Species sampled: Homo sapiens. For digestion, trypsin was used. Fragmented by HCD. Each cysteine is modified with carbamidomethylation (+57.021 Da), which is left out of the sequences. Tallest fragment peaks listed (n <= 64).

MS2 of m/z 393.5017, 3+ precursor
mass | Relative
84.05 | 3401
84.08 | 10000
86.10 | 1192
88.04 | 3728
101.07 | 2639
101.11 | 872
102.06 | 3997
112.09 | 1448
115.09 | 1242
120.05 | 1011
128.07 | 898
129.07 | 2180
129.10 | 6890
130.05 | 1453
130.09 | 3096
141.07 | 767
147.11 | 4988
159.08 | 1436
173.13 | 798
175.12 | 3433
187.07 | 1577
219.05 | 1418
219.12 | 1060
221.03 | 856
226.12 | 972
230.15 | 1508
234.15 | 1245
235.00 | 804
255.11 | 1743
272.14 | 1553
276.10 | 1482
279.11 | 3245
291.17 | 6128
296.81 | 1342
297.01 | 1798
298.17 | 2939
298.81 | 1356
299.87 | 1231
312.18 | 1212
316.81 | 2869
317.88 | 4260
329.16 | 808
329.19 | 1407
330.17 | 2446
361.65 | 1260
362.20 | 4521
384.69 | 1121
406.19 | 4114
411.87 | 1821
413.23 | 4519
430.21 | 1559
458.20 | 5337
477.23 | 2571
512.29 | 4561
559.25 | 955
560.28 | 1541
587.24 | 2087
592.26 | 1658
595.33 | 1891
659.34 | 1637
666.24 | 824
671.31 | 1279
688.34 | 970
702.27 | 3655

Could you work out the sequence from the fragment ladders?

At charge 3+, a precursor m/z of 393.5017 gives a neutral mass of 1177.483 Da.

y fragments, read from the C-terminus, starting with one water and one proton (19.018):
y1 147.11: +128.09 = K
y2 234.15: +87.04 = S
y3 291.17: +57.02 = G
y4 406.19: +115.02 = D
y5 477.23: +71.04 = A
y6 592.26: +115.03 = D
From the last y ion to the whole peptide (MH+): 586.23 = a stretch of undetermined residues

Stepping through the b ions from the N-terminus, beginning from a proton (1.007):
b2 272.14: +271.13 = a gap, perhaps D + R
b3 329.16: +57.02 = G
b4 458.20: +129.04 = E
b5 587.24: +129.04 = E
b6 702.27: +115.03 = D

Sequence with mass gaps: <gap 271.13>GEEDADGSK.

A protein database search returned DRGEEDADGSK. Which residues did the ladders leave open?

271.13 Da is DR, whose residues add up to 271.128.
Total: 1177.485 Da calculated, 1177.483 Da from the precursor.

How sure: 99%
Peak assignments: {"immonium E-H2O": 84.05, "immonium K-NH3": 84.08, "a1": 88.04, "immonium K": 101.11, "immonium E": 102.06, "immonium R-NH3": 112.09, "y1-H2O": 129.10, "y1-NH3": 130.09, "y1": 147.11, "y2": 234.15, "b2-NH3": 255.11, "b2": 272.14, "y3": 291.17, "b3": 329.16, "y4": 406.19, "a4": 430.21, "b4": 458.20, "y5": 477.23, "a5": 559.25, "b5": 587.24, "y6": 592.26, "b6": 702.27}